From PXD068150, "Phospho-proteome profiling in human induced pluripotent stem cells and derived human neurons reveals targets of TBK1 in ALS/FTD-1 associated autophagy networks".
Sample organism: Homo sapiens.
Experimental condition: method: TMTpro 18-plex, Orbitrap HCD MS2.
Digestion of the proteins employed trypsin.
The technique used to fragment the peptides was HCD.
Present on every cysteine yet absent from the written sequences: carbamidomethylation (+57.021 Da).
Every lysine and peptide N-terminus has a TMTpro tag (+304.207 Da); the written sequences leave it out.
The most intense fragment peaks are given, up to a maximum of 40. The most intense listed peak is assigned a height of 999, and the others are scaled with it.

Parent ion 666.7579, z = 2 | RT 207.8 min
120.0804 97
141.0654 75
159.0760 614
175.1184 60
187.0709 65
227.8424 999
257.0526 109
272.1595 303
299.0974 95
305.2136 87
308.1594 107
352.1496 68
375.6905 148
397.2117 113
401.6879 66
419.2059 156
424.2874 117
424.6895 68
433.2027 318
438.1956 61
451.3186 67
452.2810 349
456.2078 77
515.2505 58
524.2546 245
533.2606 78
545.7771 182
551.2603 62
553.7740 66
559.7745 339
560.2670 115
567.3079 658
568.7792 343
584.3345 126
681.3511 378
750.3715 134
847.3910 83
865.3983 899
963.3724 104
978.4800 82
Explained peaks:
865.40 → b5-H3PO4
567.31 → b2
159.08 → y2-H3PO4
681.35 → b3
452.28 → b1
272.16 → y3-H3PO4
750.37 → b4-H3PO4
424.29 → a1
257.05 → y2
963.37 → b5
120.08 → immonium F
305.21 → cleaved tag
978.48 → b6-H3PO4
Assignment: FDNS[Phospho]DLS[Phospho]A (confidence 0.99)
Modified residues: phosphorylation on S4 and phosphorylation on S7
Matched intensity: 48%
Bonds covered: 5 of 7
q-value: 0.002
Source protein: Poly(U)-binding-splicing factor PUF60 (PUF60, Q9UHX1)
Protein's organism: Homo sapiens
Measured neutral mass: 1331.501 Da
Order not fixed by the main ion series: S4-D5, S7-A8